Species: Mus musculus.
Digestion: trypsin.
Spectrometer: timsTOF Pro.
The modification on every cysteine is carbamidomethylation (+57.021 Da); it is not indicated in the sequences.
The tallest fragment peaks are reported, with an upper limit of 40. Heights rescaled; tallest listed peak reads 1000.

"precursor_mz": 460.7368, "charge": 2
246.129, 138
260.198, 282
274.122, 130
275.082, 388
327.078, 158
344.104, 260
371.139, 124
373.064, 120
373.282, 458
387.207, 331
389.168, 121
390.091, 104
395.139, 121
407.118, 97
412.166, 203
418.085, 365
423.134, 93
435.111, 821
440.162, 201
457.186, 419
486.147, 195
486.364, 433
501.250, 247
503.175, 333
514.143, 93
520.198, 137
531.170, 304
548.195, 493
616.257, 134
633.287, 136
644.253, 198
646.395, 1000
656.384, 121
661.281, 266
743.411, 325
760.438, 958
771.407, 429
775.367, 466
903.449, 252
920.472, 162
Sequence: CNCLLLK
How sure: high
Modified residues: only the fixed ones
Chemical formula: C38H69N11O11S2
Calculated mass: 919.4619 Da
Precursor error: -3.1 ppm
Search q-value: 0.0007
Precursor neutral mass: 919.459 Da
Specificity: one end was not made by the enzyme
Order not shown by the fragments: L6-K7
Peak annotations: internal-CL-CO 246.129, y2+ 260.198, internal-CL 274.122, b2+ 275.082, y3+ 373.282, internal-CLL 387.207, a3+ 407.118, b3-NH3+ 418.085, b3+ 435.111, y4+ 486.364, internal-NCLL 501.250, a4+ 520.198, b4-NH3+ 531.170, b4+ 548.195, a5+ 633.287, b5-NH3+ 644.253, y5+ 646.395, b5+ 661.281, y6-NH3+ 743.411, y6+ 760.438, parent+ 920.472